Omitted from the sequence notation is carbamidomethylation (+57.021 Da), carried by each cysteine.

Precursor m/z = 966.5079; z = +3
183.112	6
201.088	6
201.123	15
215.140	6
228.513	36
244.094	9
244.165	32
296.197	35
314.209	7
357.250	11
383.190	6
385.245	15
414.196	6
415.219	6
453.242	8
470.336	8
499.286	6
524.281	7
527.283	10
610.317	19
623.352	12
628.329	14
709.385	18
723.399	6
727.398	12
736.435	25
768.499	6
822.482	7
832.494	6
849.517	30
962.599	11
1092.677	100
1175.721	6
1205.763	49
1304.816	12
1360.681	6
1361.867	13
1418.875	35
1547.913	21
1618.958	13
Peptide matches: no reliable match

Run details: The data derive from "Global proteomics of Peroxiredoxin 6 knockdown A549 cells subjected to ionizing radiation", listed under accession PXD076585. organism=Homo sapiens. Recorded for this sample: strain: A549; material: cells. For digestion, trypsin was used. Note that the data were acquired on Orbitrap Exploris 480 with HCD fragmentation.